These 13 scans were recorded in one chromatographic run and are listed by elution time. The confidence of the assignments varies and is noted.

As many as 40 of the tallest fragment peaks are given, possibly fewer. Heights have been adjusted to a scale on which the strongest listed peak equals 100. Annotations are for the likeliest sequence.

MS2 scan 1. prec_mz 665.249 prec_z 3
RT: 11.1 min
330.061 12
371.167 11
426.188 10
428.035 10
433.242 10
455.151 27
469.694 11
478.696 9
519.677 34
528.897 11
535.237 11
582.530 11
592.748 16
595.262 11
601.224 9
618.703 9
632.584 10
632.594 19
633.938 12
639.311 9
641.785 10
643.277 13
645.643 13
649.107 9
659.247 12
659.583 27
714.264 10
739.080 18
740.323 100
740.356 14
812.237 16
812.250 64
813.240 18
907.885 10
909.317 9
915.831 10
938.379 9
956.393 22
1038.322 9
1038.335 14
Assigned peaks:
ion	m/z
y7-H2O++	426.19
b7++	455.15
y8-H2O++	469.69
y8++	478.70
b8++	519.68
b10-H2O++	618.70
parent-H3PO4+++	632.59
y5	643.28
parent-H2O+++	659.25
parent-NH3+++	659.58
b6-H3PO4	714.26
y6	740.32
b6	812.25
y8-H2O	938.38
y8	956.39
b8	1038.34
Best candidate: RES(ph)EDDPESEPDDHEK
How sure: probable
Runners-up: none close
PTMs: phosphorylation on S3
Share of listed intensity explained: 58%
Protein's organism: Homo sapiens
Stretches of unproven order: R1-D6, S9-E10, D12-K16

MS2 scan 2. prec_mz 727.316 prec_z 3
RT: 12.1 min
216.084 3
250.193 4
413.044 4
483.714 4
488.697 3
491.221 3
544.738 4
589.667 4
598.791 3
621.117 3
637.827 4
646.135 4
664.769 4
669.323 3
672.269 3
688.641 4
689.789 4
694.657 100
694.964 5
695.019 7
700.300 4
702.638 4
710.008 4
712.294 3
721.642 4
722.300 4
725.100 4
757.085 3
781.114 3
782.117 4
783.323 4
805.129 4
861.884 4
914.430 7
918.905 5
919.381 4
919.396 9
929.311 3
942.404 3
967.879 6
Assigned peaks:
ion	m/z
b12++	664.77
b7-H3PO4	672.27
parent-H3PO4+++	694.66
parent-NH3+++	721.64
y17++	914.43
b18-H3PO4++	918.91
b18++	967.88
Best candidate: GS(ph)QNSSEHRPPASSTSEDVK
How sure: possible
Runners-up: GSQNS(ph)SEHRPPASSTSEDVK (unlikely); GSQNSS(ph)EHRPPASSTSEDVK (unlikely)
Positional isomers that this scan does not fully resolve.

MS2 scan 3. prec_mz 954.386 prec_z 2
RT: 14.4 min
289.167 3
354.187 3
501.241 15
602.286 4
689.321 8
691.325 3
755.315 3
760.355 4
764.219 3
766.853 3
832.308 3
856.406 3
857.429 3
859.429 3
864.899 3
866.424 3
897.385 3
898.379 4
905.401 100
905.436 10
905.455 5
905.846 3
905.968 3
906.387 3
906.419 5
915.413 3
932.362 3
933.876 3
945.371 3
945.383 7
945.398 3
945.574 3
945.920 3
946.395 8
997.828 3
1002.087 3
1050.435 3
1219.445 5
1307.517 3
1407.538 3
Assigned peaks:
ion	m/z
y2	289.17
b3-H3PO4	354.19
y4	501.24
y5	602.29
y6	689.32
y7	760.36
y8	859.43
parent-H3PO4++	905.40
parent-H2O++	945.38
b10-H3PO4	1050.44
b11	1219.45
b13	1407.54
Best candidate: RQS(ph)SGS(ph)ATNVASTPDNR
How sure: unlikely
Runners-up: RQS(ph)S(ph)GSATNVASTPDNR (unlikely); RQS(ph)SGSAT(ph)NVASTPDNR (unlikely); RQSS(ph)GS(ph)ATNVASTPDNR (unlikely)
Positional isomers that this scan does not fully resolve.

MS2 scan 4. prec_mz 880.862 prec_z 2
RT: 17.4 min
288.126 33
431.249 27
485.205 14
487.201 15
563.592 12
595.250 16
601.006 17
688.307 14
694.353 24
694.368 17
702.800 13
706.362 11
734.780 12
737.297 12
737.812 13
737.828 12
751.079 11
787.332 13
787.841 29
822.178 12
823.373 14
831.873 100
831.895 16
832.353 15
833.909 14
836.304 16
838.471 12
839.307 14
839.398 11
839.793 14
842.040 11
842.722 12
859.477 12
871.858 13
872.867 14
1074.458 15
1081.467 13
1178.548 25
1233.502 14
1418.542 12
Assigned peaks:
ion	m/z
b6-H3PO4	485.21
y14-H3PO4++	688.31
y6	694.35
y14++	737.30
parent-H3PO4++	831.87
parent-H2O++	871.86
y11	1178.55
b13-H3PO4	1233.50
Best candidate: SEAAGS(ph)PDQGSTYSPAR
How sure: likely
Runners-up: S(ph)EAAGSPDQGSTYSPAR (unlikely)
Positional isomers that this scan does not fully resolve.
Protein's organism: Homo sapiens

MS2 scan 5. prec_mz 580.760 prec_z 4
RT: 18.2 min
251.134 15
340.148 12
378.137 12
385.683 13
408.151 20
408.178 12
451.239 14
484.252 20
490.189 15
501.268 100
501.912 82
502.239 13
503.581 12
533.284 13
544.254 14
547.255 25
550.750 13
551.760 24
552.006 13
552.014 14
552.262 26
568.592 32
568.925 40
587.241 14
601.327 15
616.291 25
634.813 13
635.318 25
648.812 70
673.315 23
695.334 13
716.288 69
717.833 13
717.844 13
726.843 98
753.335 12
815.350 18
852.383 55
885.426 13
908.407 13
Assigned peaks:
ion	m/z
y4++	251.13
y7++	385.68
b7++	408.18
y4	501.27
b9++	550.75
b5	587.24
y5	616.29
b11++	648.81
y6	673.32
b6	716.29
b13-H3PO4++	726.84
y13++	753.34
b7	815.35
Best candidate: GDREEEVERPVSS(ph)PGDPEQK
How sure: likely
Runners-up: GDREEEVERPVS(ph)SPGDPEQK (unlikely)
Positional isomers that this scan does not fully resolve.
Protein's organism: Homo sapiens

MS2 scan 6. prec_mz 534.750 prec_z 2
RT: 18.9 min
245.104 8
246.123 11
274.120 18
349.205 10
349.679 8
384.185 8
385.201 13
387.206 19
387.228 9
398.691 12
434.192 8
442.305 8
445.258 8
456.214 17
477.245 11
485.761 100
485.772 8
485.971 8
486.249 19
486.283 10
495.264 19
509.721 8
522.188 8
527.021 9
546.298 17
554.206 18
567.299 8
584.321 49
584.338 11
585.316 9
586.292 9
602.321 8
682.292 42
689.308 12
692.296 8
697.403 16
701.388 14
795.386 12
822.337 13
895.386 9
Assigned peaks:
ion	m/z
a2	246.12
b2	274.12
y6-H3PO4++	349.21
b3	387.21
y4-H3PO4	456.21
parent-H3PO4++	485.76
y4	554.21
b5-H3PO4	584.32
b5	682.29
y6-H3PO4	697.40
y6	795.39
Best candidate: C(cam)LIKS(ph)PDR
How sure: confident
Runners-up: none close
PTMs: carbamidomethylation on C1 and phosphorylation on S5
Share of listed intensity explained: 51%
Protein's organism: Homo sapiens
Stretches of unproven order: C1-L2, P6-R8

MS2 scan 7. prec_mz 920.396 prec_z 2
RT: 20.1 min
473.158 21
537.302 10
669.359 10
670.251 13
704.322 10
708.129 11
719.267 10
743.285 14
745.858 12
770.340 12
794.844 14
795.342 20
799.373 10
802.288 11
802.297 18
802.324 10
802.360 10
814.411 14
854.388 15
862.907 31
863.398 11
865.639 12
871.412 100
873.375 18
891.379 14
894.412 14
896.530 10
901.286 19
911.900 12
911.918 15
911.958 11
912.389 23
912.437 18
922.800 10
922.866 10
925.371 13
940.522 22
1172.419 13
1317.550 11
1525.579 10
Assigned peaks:
ion	m/z
b6-NH3	537.30
b7	669.36
y6	670.25
y13++	743.29
b15++	799.37
parent-H3PO4++	871.41
Best candidate: LAAVAQDEEENPSRSS(ph)G
How sure: possible
Runners-up: LAAVAQDEEENPSRS(ph)SG (unlikely); LAAVAQDEEENPS(ph)RSSG (unlikely)
Positional isomers that this scan does not fully resolve.
Protein's organism: Homo sapiens

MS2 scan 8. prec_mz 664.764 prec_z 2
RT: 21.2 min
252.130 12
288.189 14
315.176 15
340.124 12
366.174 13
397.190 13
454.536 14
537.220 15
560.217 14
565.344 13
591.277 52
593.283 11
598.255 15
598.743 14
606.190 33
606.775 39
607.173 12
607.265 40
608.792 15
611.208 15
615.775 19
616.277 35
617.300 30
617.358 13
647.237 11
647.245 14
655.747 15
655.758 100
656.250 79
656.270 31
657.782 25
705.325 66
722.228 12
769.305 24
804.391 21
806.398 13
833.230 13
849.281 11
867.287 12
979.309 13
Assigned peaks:
ion	m/z
y4	591.28
b5-H2O	606.19
b5-NH3	607.17
parent-H3PO4++	615.78
parent-H2O++	655.76
parent-NH3++	656.25
y5	705.33
b7-H3PO4	769.31
y6	804.39
b7-H2O	849.28
b7	867.29
b8-NH3	979.31
Best candidate: QDS(ph)NVNEEWK
How sure: probable
Runners-up: none close
PTMs: phosphorylation on S3
Share of listed intensity explained: 47%
Protein's organism: Homo sapiens
Stretches of unproven order: Q1-N4, E8-K10

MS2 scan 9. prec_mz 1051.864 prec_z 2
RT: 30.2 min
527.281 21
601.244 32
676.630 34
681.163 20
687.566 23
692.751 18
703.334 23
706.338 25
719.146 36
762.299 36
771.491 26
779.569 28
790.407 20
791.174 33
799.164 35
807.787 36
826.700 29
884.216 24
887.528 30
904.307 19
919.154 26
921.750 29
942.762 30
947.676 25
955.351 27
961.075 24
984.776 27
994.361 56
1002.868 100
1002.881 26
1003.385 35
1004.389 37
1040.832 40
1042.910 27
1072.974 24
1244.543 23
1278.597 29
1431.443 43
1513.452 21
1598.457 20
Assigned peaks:
ion	m/z
b6-H3PO4	703.33
y7	762.30
y15-NH3++	904.31
y16++	994.36
parent-H3PO4++	1002.87
y12	1431.44
b12	1513.45
y13	1598.46
Best candidate: DYLLS(ph)ES(ph)EDEGDNDGER
How sure: probable
Runners-up: none close
PTMs: phosphorylation on S5 and phosphorylation on S7
Share of listed intensity explained: 26%
Protein's organism: Homo sapiens
Stretches of unproven order: Y2-L4, E6-E10, G11-D12, N13-R17

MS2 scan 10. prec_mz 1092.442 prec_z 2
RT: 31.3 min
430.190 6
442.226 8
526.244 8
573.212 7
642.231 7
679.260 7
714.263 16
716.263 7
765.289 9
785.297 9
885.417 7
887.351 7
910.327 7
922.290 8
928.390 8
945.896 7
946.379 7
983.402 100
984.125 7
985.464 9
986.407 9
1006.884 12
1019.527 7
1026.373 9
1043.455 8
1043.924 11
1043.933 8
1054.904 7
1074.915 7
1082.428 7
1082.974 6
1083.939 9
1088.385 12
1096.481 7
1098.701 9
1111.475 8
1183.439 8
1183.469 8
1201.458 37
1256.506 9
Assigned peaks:
ion	m/z
b6-H2O	573.21
y6	714.26
b8	765.29
y7	785.30
y9-H3PO4	885.42
b9-H2O	910.33
y9	983.40
parent-H3PO4++	1043.46
b10	1088.39
y10	1096.48
b11-H2O	1183.47
b11	1201.46
y11	1256.51
Best candidate: TASDTDSSYC(cam)IPTAGMS(ph)PSR
How sure: likely
Runners-up: TASDTDSSYC(cam)IPTAGMSPS(ph)R (unlikely)
Positional isomers that this scan does not fully resolve.
Protein's organism: Homo sapiens

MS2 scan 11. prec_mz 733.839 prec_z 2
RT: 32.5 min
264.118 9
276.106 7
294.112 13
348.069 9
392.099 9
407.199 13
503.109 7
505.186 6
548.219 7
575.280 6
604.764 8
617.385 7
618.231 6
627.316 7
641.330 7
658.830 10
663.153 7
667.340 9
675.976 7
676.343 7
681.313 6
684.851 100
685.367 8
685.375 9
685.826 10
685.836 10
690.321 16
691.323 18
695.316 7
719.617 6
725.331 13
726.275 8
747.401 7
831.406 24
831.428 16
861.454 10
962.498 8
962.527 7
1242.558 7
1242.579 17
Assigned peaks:
ion	m/z
b3	392.10
b4-H3PO4	407.20
b4	505.19
y12-H3PO4++	641.33
y12-H2O++	681.31
parent-H3PO4++	684.85
y12++	690.32
parent-NH3++	725.33
y7	747.40
y8	861.45
y9	962.50
y11	1242.58
Best candidate: SHS(ph)ITNMEIGGLK
How sure: probable
Runners-up: S(ph)HSITNMEIGGLK (unlikely)
Positional isomers that this scan does not fully resolve.
PTMs: phosphorylation on S3
Share of listed intensity explained: 45%
Protein's organism: Homo sapiens
Stretches of unproven order: M7-K13

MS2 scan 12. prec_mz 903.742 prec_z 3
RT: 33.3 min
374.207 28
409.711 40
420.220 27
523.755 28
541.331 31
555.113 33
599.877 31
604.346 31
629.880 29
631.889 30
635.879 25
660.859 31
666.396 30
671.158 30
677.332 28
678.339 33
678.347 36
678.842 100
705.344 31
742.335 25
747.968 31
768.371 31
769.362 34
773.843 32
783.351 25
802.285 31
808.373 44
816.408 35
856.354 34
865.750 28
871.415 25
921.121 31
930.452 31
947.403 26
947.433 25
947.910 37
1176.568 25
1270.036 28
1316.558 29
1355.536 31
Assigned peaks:
ion	m/z
y8	816.41
y9	930.45
b16++	947.40
b16++ 13C	947.91
b11-H3PO4	1176.57
y22++	1270.04
Best candidate: AVLTS(ph)QKSSEYPIS(ph)QNPEGLSADK
How sure: unlikely
Runners-up: AVLTSQKSS(ph)EYPIS(ph)QNPEGLSADK (unlikely); AVLTSQKS(ph)SEYPIS(ph)QNPEGLSADK (unlikely); AVLT(ph)SQKSSEYPIS(ph)QNPEGLSADK (unlikely)
Positional isomers that this scan does not fully resolve.

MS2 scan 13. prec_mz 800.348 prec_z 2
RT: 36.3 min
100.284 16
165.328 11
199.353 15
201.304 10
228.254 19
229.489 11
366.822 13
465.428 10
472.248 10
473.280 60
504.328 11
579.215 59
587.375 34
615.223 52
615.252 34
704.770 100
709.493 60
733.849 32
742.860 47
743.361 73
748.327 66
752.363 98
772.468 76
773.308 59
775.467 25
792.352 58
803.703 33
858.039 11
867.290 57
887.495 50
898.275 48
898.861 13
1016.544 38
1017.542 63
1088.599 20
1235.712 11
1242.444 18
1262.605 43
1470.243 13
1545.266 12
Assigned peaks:
ion	m/z
y4	473.28
b6-H3PO4	615.22
y7	772.47
y8	887.50
y9	1016.54
Best candidate: ATS(ph)DEEDSVLNIAR
How sure: possible
Runners-up: AT(ph)SDEEDSVLNIAR (unlikely)
Positional isomers that this scan does not fully resolve.
Protein's organism: Homo sapiens

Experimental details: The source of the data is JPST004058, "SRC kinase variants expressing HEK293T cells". The sample analysed here came from Homo sapiens. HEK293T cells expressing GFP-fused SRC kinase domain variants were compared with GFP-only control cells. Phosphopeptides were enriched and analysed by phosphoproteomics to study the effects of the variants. The sample: strain: HEK293T; material: cell lysate; extract: TiO2 phosphopeptide enrichment. Protein cleavage by trypsin.